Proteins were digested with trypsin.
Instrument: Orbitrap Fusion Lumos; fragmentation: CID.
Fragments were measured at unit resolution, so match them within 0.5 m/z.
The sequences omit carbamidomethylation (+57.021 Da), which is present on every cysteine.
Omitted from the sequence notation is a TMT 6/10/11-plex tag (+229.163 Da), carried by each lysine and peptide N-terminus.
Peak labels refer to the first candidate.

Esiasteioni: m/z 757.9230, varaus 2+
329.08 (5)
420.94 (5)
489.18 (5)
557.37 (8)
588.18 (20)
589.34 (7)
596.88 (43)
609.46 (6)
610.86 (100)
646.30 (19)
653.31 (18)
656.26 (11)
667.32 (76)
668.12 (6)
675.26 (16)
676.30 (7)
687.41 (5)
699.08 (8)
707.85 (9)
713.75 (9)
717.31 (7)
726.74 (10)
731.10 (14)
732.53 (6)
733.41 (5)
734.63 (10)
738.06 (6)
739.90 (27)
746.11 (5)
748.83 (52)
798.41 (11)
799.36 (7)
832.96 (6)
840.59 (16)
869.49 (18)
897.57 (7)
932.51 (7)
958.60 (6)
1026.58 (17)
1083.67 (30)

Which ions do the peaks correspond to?
489.18 is y4, 557.37 is b3, 610.86 is b10²⁺, 667.32 is b11²⁺, 675.26 is y6, 676.30 is y6 isotope, 748.83 is prec-H2O²⁺, 840.59 is b6, 897.57 is b7, 958.60 is y9, 1026.58 is b8, 1083.67 is b9

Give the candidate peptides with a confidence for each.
{"VVEVLAGEGHLY": "very strong, 99%"}

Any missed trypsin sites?
Count: 0.